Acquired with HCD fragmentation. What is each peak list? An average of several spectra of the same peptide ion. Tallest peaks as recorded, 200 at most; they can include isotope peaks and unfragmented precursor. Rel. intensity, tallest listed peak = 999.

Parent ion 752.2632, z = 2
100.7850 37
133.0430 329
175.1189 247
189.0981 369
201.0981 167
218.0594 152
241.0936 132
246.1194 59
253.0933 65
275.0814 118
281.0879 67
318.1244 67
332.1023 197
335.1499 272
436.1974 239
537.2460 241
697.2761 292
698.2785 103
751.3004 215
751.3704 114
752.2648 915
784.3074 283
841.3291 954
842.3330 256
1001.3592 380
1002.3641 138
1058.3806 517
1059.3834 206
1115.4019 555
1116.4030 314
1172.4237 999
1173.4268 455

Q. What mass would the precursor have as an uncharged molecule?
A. Multiplying (m/z − 1.00728) by 2 gives a neutral mass of 1502.512 Da.

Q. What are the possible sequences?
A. GGGC[Carbamidomethyl]GGGC[Carbamidomethyl]GSC[Carbamidomethyl]TTC[Carbamidomethyl]R [near certain, 99%]

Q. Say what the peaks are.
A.
133.04 → imm. C(cam)
175.12 → y1
218.06 → int GC[Carbamidomethyl]
275.08 → int GGC[Carbamidomethyl]
318.12 → y2-17
332.10 → b4
335.15 → y2
436.20 → y3
537.25 → y4
697.28 → y5
698.28 → y5 M+1
752.26 → p(2+)
784.31 → y6
841.33 → y7
842.33 → y7 M+1
1001.36 → y8
1002.36 → y8 M+1
1058.38 → y9
1059.38 → y9 M+1
1115.40 → y10
1116.40 → y10 M+1
1172.42 → y11
1173.43 → y11 M+1

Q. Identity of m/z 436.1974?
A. The peak at m/z 436.1974 is the ion y3, which here means the last 3 residues (TCR), charge 1+.